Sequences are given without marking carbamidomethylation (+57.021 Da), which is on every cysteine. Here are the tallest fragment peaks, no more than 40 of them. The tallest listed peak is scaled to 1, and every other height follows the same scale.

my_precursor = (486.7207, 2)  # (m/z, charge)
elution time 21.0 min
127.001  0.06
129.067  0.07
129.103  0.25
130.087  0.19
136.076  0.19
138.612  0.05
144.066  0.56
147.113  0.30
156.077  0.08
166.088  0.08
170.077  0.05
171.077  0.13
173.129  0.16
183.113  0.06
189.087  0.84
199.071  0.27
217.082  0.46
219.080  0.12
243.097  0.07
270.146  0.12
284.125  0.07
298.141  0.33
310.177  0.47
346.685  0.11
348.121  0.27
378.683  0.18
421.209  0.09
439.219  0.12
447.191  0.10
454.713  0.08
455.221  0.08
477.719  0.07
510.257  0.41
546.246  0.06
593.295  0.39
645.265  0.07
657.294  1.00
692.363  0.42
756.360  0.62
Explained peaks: {"147.113": "y1 +K", "310.177": "y2 +Y", "439.219": "y3 +E", "510.257": "y4 +A", "657.294": "y5 +M(ox)", "756.360": "y6 +V", "378.683": "y6++", "217.082": "b2 +DT", "129.103": "y1-H2O", "130.087": "y1-NH3", "421.209": "y3-H2O", "593.295": "y5-CH4SO", "692.363": "y6-CH4SO", "346.685": "y6-CH4SO++", "199.071": "b2-H2O", "298.141": "b3-H2O", "189.087": "a2", "477.719": "parent-H2O++", "219.080": "M(ox)A internal", "348.121": "M(ox)AE internal", "447.191": "VM(ox)AE internal", "136.076": "immonium Y"}
Peptide: DTVM(ox)AEYK (99%)
Mods: oxidation on M4
Elemental formula: C41H65N9O16S
Theoretical neutral mass: 971.4270 Da
Precursor error: -0.2 ppm
Explained intensity: 80%
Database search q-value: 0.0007
Protein match: pectinesterase (AO090020000404, Q2U4C1)
Position in protein: 326-333
Neutral mass: 971.427 Da

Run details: Species listed for the study: Lathyrus oleraceus and Aspergillus oryzae RIB40. Experimental condition: material: aqueous extract of colonized pea; time: 7 days; medium: whole yellow pea (solid-state fermentation). Proteins were cut into peptides with trypsin. Instrument for these spectra: Orbitrap Exploris 480.